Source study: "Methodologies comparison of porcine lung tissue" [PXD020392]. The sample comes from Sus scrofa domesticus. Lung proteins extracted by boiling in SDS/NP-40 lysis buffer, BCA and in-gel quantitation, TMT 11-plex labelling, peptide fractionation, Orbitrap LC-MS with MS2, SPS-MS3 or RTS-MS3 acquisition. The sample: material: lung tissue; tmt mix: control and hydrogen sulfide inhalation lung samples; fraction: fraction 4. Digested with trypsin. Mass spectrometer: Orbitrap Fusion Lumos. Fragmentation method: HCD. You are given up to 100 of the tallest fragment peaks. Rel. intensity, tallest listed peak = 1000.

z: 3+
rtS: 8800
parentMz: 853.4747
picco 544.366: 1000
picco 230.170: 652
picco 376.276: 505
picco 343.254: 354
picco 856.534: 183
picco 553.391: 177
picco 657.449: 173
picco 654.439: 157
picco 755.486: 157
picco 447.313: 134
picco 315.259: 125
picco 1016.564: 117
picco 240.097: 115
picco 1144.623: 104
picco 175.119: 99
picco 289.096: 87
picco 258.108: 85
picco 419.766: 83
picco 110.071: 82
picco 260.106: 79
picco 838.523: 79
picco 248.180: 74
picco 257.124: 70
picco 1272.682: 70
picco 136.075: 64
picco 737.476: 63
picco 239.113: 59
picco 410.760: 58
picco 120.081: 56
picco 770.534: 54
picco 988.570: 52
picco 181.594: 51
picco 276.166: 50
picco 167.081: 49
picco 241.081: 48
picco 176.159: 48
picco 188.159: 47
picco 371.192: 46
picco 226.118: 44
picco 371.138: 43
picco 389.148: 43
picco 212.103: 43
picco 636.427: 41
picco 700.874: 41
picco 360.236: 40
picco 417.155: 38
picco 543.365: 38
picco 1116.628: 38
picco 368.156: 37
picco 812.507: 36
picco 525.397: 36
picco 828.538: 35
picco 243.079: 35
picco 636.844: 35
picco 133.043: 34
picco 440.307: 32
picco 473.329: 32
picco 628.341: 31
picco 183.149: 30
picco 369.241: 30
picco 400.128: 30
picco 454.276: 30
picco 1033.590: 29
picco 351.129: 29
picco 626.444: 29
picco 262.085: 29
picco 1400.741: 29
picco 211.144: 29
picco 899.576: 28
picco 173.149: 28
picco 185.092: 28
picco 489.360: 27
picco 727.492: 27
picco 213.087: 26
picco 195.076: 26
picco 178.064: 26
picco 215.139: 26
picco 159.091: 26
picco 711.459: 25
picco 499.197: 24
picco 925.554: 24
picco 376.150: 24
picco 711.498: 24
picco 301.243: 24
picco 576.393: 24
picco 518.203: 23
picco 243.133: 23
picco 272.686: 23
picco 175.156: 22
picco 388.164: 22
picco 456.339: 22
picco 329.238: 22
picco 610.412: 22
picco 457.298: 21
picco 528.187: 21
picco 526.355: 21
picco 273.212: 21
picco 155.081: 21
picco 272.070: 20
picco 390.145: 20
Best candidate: (tmt)-LPLTTTC(cam)QQQMQELLPAK(tmt)
Estimated probability: 0.99
Calculated mass: 2557.4014 Da
Error: +0.4 ppm
Matched intensity: 73%
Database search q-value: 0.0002
Observed mass: 2557.402 Da
Order not shown by the fragments: M11-Q12
Peaks accounted for: {"133.04": "immonium C(cam)", "183.15": "internal-PL-CO", "211.14": "internal-PL", "215.14": "internal-LT", "230.17": "cleaved tag", "240.10": "internal-QE-H2O", "243.13": "internal-EL", "257.12": "internal-QQ", "258.11": "internal-QE", "260.11": "internal-QM", "262.09": "internal-TC(cam)", "272.69": "y3++", "289.10": "internal-C(cam)Q", "315.26": "a1", "343.25": "b1", "371.14": "internal-MQE-H2O", "371.19": "internal-QEL", "376.28": "y1", "388.16": "internal-QQM", "389.15": "internal-MQE", "390.15": "internal-TC(cam)Q", "417.16": "internal-C(cam)QQ", "440.31": "b2", "447.31": "y2", "518.20": "internal-TC(cam)QQ", "525.40": "a3", "526.36": "y3-H2O", "544.37": "y3", "553.39": "b3", "626.44": "a4", "636.43": "b4-H2O", "654.44": "b4", "657.45": "y4", "727.49": "a5", "737.48": "b5-H2O", "755.49": "b5", "770.53": "y5", "828.54": "a6", "838.52": "b6-H2O", "856.53": "b6", "899.58": "y6", "988.57": "a7", "1016.56": "b7", "1116.63": "a8", "1144.62": "b8", "1272.68": "b9", "1400.74": "b10"}